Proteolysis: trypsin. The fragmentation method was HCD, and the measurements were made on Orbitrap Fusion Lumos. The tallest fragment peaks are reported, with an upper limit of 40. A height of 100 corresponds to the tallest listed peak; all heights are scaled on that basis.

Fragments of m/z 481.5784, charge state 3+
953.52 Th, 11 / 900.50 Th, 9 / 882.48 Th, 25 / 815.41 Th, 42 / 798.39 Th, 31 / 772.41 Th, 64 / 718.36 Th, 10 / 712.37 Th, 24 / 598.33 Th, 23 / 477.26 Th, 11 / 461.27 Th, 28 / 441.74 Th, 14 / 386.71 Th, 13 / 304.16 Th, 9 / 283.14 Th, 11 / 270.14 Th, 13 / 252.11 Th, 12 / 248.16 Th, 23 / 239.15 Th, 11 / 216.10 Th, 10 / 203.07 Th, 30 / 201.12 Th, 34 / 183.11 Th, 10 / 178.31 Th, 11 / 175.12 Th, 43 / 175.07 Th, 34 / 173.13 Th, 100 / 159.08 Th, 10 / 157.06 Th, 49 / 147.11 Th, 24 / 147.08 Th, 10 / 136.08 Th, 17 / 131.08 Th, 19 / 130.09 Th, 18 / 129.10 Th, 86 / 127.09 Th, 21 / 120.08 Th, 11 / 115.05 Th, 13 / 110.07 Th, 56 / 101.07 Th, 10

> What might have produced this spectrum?
SDLSSAGLNHGGVTK (99%)

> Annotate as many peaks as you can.
y1-H2O	129.10
imm(H)	110.07
a2	175.07
b2	203.07
y5	461.27
y9	882.48
y1	147.11
y7	712.37
y6	598.33
y2	248.16
y1-NH3	130.09
y9^2	441.74
HGG internal	252.11
y10^2	477.26
y10	953.52
SAG internal	216.10

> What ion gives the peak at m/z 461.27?
The peak at m/z 461.27 belongs to y5, i.e. the last 5 residues (GGVTK), charge 1+.

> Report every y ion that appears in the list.
y1, y2, y5, y6, y7, y9 and y10.